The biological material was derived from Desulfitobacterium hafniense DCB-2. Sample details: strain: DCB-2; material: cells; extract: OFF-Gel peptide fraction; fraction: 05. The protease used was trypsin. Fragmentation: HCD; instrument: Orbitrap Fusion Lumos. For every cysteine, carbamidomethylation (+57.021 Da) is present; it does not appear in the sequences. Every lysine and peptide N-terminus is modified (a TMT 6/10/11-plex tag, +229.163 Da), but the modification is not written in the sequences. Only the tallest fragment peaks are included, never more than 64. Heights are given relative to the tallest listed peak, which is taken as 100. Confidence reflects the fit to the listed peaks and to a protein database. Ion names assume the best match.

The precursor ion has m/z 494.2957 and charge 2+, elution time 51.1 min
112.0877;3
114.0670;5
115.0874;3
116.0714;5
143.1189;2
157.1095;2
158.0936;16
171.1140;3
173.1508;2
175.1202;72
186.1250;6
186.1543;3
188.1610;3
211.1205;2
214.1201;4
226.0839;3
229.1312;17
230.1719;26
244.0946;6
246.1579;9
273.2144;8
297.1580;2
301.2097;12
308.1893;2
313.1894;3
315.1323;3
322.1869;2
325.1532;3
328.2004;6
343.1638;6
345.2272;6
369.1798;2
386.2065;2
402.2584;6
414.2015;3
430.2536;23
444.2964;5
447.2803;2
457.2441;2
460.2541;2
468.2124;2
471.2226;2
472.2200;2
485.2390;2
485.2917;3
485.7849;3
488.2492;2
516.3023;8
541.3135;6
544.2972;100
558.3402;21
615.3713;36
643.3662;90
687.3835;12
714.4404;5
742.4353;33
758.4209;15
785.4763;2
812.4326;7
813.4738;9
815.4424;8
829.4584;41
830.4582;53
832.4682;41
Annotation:
175.1202 y1 +R
246.1579 y2 +A
345.2272 y3 +V
444.2964 y4 +V
558.3402 y5 +N
687.3835 y6 +E
301.2097 b1 +A
430.2536 b2 +E
544.2972 b3 +N
643.3662 b4 +V
742.4353 b5 +V
813.4738 b6 +A
157.1095 y1-H2O
158.0936 y1-NH3
229.1312 y2-NH3
328.2004 y3-NH3
541.3135 y5-NH3
273.2144 a1
402.2584 a2
516.3023 a3
615.3713 a4
714.4404 a5
785.4763 a6
485.2917 precursor-H2O++
485.7849 precursor-NH3++
143.1189 int(VA-CO)
171.1140 int(VA)
186.1250 int(NV-CO)
214.1201 int(NV)
226.0839 int(EN-H2O)
244.0946 int(EN)
313.1894 int(NVV)
325.1532 int(ENV-H2O)
343.1638 int(ENV)
112.0877 Imm-R-NH3
230.1719 intact tag
Top candidate: AENVVAR (confidence 0.99)
Modified residues: only the fixed ones | Formula: C39[13C]4H75N12[15N]O13 | Monoisotopic mass: 986.5712 Da | Mass error: +5.7 ppm | Cleavages seen: 6 of 6 | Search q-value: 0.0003 | Protein match: Proton-translocating NADH-quinone oxidoreductase, chain L (Dhaf_3743, B8FRJ9) | Protein's organism: Desulfitobacterium hafniense | Observed mass: 986.577 Da